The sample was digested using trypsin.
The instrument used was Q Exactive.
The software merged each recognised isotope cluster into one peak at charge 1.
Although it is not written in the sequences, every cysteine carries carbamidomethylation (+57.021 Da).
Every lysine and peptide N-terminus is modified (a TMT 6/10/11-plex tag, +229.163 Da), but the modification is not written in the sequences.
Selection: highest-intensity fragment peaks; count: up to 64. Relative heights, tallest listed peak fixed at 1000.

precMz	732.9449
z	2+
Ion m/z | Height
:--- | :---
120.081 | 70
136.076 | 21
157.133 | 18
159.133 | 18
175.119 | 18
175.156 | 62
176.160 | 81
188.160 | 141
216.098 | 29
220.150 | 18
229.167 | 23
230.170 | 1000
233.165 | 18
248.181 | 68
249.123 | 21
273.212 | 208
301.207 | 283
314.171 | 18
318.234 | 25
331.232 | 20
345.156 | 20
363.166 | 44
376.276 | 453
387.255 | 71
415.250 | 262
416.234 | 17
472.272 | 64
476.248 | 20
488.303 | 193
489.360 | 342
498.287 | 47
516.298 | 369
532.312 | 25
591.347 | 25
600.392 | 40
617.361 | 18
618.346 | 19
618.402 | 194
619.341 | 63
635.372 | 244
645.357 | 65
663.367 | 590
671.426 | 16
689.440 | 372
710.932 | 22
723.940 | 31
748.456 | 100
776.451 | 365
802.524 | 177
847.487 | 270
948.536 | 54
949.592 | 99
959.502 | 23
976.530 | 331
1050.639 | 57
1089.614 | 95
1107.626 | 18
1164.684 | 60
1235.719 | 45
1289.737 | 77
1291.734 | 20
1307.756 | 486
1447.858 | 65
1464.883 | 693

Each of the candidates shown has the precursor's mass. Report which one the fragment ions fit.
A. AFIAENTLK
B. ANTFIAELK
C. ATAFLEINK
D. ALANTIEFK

B, i.e. ANTFIAELK. Ion matches (b and y): 6 for A, 16 for B, 5 for C and 4 for D.

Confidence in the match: 99%
Explained peaks: 120.08 imm(F), 216.10 internal NT, 230.17 intact tag, 249.12 internal TF, 273.21 a_1, 301.21 b_1, 314.17 internal IAE, 345.16 internal NTF-H2O, 363.17 internal NTF, 376.28 y_1, 387.26 a_2, 415.25 b_2, 476.25 internal NTFI, 488.30 a_3, 489.36 y_2, 498.29 b_3-H2O, 516.30 b_3, 600.39 y_3-H2O, 618.40 y_3, 635.37 a_4, 645.36 b_4-H2O, 663.37 b_4, 671.43 y_4-H2O, 689.44 y_4, 723.94 precursor-H2O++, 748.46 a_5, 776.45 b_5, 802.52 y_5, 847.49 b_6, 948.54 a_7, 949.59 y_6, 959.50 b_7-NH3, 976.53 b_7, 1050.64 y_7, 1089.61 b_8, 1164.68 y_8, 1464.88 precursor